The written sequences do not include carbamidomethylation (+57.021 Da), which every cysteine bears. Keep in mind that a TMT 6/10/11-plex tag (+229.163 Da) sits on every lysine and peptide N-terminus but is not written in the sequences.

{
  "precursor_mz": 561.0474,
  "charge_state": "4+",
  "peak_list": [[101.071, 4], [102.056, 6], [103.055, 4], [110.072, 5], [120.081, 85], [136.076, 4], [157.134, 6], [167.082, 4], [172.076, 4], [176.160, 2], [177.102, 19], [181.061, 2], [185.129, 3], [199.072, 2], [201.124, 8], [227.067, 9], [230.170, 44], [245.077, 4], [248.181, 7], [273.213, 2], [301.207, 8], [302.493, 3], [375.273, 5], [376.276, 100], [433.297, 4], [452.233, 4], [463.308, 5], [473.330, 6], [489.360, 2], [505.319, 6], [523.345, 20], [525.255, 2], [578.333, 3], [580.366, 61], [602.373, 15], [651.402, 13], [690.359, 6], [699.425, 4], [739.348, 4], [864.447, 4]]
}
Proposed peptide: not identified

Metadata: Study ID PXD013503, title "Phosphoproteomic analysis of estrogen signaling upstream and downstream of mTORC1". The sample under study is from Homo sapiens. Sample conditions: strain: MCF-7; material: cells; mixed conditions: estrogen; estrogen plus rapamycin. Source instrument: Q Exactive.